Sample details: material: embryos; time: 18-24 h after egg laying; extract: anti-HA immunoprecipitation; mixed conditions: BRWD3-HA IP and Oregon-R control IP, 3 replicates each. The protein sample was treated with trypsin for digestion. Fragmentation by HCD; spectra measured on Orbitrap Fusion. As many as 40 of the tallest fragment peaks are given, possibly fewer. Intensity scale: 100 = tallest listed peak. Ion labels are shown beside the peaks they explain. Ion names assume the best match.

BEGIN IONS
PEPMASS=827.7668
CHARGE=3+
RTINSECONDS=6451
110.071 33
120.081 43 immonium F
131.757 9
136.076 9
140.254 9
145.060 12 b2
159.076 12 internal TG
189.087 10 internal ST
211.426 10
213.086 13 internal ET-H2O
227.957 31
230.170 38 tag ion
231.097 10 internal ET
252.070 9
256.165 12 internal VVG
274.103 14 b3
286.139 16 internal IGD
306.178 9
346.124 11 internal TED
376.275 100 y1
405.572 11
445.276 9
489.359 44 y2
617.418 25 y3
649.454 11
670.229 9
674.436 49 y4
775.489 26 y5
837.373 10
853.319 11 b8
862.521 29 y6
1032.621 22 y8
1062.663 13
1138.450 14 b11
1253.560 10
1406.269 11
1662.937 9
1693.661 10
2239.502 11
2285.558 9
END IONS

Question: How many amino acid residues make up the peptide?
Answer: 22 residues long.

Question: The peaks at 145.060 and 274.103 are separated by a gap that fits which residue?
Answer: A gap of 129.043 fits glutamate (E), residue mass 129.043.

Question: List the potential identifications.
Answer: SGETEDSFIGDLVVGLSTGQIK[+229.1629]
Confidence: 0.99

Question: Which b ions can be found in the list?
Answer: b2, b3, b8 and b11.

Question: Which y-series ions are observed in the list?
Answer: y1, y2, y3, y4, y5, y6 and y8.

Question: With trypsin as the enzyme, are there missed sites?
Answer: No, none.